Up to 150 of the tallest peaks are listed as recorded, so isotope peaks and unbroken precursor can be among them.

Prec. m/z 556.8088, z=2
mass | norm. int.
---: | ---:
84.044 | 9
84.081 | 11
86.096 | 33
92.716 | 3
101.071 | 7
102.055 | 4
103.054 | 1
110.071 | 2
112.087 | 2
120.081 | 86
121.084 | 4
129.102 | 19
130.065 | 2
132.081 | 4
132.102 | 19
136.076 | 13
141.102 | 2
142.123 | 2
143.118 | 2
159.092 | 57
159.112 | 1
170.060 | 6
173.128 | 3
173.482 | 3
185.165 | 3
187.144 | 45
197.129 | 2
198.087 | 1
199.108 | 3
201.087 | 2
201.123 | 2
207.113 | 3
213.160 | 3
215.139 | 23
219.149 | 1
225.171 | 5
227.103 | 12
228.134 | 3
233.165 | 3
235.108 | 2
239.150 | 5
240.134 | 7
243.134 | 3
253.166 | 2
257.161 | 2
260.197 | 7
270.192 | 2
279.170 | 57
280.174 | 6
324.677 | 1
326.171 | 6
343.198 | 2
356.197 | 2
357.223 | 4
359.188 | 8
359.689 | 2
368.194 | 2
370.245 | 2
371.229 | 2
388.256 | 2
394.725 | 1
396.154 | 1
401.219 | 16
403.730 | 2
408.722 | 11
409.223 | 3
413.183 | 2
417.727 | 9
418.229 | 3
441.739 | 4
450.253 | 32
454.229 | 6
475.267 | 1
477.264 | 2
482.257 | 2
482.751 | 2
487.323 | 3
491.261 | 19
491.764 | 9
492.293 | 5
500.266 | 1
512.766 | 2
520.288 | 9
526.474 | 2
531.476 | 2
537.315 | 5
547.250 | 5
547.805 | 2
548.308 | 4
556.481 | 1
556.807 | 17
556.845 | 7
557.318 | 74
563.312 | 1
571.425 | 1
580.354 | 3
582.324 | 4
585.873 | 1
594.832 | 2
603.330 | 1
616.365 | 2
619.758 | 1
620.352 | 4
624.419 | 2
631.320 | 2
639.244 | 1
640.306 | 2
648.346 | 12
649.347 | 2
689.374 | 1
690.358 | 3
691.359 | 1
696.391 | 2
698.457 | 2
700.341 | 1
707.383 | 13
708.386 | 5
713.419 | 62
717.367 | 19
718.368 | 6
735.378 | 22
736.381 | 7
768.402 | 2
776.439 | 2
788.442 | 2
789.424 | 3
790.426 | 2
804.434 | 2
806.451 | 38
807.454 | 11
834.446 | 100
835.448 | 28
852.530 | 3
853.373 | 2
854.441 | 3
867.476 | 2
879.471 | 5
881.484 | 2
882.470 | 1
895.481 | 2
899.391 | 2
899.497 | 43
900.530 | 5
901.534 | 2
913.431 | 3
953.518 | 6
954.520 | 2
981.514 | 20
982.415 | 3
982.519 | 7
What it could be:
1. RLSYQSVFL: 0.99
Formula: C52H81N13O14 | Calculated mass: 1111.6026 Da | Explained intensity: 51% | Bond coverage: 7 of 8 | Neutral mass: 1111.603 Da | Residues the ladder does not order: R1-L2
Fragment matches: y1 +L 132.102; y2 +F 279.170; b2 +RL 270.192; b3 +S 357.223; b4 +Y 520.288; b5 +Q 648.346; b5++ 324.677; b6 +S 735.378; b6++ 368.194; b7 +V 834.446; b7++ 417.727; b8 +F 981.514; b8++ 491.261; b2-NH3 253.166; b5-NH3 631.320; b6-H2O 717.367; b6-H2O++ 359.188; b7-H2O++ 408.722; b8-H2O++ 482.257; b8-NH3++ 482.751; a4 492.293; a5 620.352; a6 707.383; a7 806.451; a8 953.518; precursor-H2O++ 547.805; precursor++ 556.807; LS-CO internal 173.128; LS internal 201.123; imm. Q-NH3 84.044; imm. L/I 86.096; imm. Q 101.071; imm. R-NH3 112.087; imm. F 120.081; imm. Y 136.076; imm. F isotope 121.084; y2 isotope 280.174; b6-H2O++ isotope 359.689; b7-H2O++ isotope 409.223; b7++ isotope 418.229; b8++ isotope 491.764; b5 isotope 649.347; a6 isotope 708.386; b6-H2O isotope 718.368; b6 isotope 736.381; a7 isotope 807.454; b7 isotope 835.448; a8 isotope 954.520; b8 isotope 982.519
Likely also present: TLWPEVQKL [z=2] - b2 215.139; y2 260.197; y3 388.256; b3 401.219; y4 487.323; y5 616.365; y6 713.419; b7 854.441; y7 899.497

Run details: Derived from Homo sapiens. HLA-I complexes from SK-N-MC/HLA-A*02:01 cells were immunoprecipitated (bb7.2 then w6/32) and acid-eluted. Peptides were fractionated on monolithic C18 RP-HPLC into pools, then analysed label-free on an Orbitrap Fusion. Sample conditions: run type: fraction series; strain: SK-N-MC expressing HLA-A*02:01; material: cells; health: Ewing sarcoma; treatment: interferon gamma; dose: 100 IU/mL; time: 24 h; extract: HLA class I peptides (bb7.2 immunoprecipitation); fraction: 7. No digest: the peptides were measured without adding a protease. Spectra were acquired by HCD fragmentation; the instrument was Orbitrap Fusion.